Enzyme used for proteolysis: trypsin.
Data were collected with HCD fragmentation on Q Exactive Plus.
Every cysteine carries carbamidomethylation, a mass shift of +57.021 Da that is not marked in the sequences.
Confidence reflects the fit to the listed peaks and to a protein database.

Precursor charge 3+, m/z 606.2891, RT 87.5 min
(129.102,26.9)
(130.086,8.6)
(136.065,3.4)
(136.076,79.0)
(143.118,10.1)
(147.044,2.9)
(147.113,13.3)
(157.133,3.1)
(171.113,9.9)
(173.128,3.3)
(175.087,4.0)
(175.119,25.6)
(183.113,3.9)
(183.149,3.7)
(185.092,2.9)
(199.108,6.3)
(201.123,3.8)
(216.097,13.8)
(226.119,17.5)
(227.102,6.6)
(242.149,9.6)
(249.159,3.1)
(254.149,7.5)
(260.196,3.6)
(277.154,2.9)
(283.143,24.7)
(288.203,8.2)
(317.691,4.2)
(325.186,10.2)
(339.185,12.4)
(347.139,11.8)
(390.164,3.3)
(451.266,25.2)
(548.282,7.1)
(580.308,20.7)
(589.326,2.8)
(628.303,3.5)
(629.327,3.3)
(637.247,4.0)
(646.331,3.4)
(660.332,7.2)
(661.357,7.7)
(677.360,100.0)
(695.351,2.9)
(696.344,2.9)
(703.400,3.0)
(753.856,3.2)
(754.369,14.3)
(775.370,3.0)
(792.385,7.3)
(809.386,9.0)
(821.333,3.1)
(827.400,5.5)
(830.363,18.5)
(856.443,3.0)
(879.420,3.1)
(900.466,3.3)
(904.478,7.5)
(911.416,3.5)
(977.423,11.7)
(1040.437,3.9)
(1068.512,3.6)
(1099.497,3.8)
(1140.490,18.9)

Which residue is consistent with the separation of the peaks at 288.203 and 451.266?
The peaks are 163.063 apart, matching tyrosine (Y) with residue mass 163.063.

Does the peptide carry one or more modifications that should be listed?
Nope.

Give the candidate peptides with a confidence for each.
YFDRINESDPEYLR
How sure: 99%

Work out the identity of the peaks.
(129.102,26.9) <none>
(130.086,8.6) <none>
(136.065,3.4) <none>
(136.076,79.0) <Imm-Y>
(143.118,10.1) <none>
(147.044,2.9) <none>
(147.113,13.3) <none>
(157.133,3.1) <none>
(171.113,9.9) <none>
(173.128,3.3) <none>
(175.087,4.0) <none>
(175.119,25.6) <y1>
(183.113,3.9) <none>
(183.149,3.7) <none>
(185.092,2.9) <none>
(199.108,6.3) <internal-PE-CO>
(201.123,3.8) <none>
(216.097,13.8) <none>
(226.119,17.5) <none>
(227.102,6.6) <internal-PE>
(242.149,9.6) <none>
(249.159,3.1) <internal-YL-CO>
(254.149,7.5) <none>
(260.196,3.6) <none>
(277.154,2.9) <internal-YL>
(283.143,24.7) <a2>
(288.203,8.2) <y2>
(317.691,4.2) <none>
(325.186,10.2) <none>
(339.185,12.4) <y5++>
(347.139,11.8) <none>
(390.164,3.3) <internal-PEY>
(451.266,25.2) <y3>
(548.282,7.1) <none>
(580.308,20.7) <y4>
(589.326,2.8) <none>
(628.303,3.5) <none>
(629.327,3.3) <none>
(637.247,4.0) <none>
(646.331,3.4) <none>
(660.332,7.2) <y5-NH3>
(661.357,7.7) <none>
(677.360,100.0) <y5>
(695.351,2.9) <b5>
(696.344,2.9) <y11++>
(703.400,3.0) <none>
(753.856,3.2) <y12++>
(754.369,14.3) <none>
(775.370,3.0) <y6-NH3>
(792.385,7.3) <y6>
(809.386,9.0) <b6>
(821.333,3.1) <none>
(827.400,5.5) <y13++>
(830.363,18.5) <none>
(856.443,3.0) <none>
(879.420,3.1) <y7>
(900.466,3.3) <none>
(904.478,7.5) <none>
(911.416,3.5) <none>
(977.423,11.7) <none>
(1040.437,3.9) <none>
(1068.512,3.6) <none>
(1099.497,3.8) <none>
(1140.490,18.9) <b9>

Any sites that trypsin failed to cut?
1 altogether: after R4.

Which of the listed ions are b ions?
b5, b6 and b9.

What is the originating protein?
Gamma-adducin (Add3, Q9QYB5), residues 24 to 37.

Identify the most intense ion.
m/z 677.360 is assigned as y5, that is, the last 5 residues (PEYLR), charge 1+.